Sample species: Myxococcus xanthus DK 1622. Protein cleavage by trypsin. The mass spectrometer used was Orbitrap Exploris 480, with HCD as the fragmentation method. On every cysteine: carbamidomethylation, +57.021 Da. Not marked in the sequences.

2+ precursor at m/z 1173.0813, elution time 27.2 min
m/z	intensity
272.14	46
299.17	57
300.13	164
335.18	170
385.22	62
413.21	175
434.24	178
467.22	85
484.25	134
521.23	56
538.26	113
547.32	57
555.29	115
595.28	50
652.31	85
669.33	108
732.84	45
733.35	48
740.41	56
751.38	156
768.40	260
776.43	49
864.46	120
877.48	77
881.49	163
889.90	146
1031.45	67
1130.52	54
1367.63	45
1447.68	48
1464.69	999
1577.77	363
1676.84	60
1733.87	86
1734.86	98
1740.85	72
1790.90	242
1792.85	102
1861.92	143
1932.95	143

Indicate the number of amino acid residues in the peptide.
Length: 24 residues.

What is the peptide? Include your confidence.
NANIAAGGVLPSCQDTGTAIVMGK, probability 0.99

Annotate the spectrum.
* 272.14 = a3
* 299.17 = int. ANI
* 300.13 = b3
* 335.18 = y3
* 385.22 = a4
* 413.21 = b4
* 434.24 = y4
* 467.22 = b5-NH3
* 484.25 = b5
* 538.26 = b6-NH3
* 547.32 = y5
* 555.29 = b6
* 595.28 = b7-NH3
* 652.31 = b8-NH3
* 669.33 = b8
* 732.84 = y14(2+)
* 740.41 = a9
* 751.38 = b9-NH3
* 768.40 = b9
* 776.43 = y8
* 864.46 = b10-NH3
* 877.48 = y9
* 881.49 = b10
* 1367.63 = y13
* 1464.69 = y14
* 1577.77 = y15
* 1676.84 = y16
* 1733.87 = y17
* 1790.90 = y18
* 1861.92 = y19
* 1932.95 = y20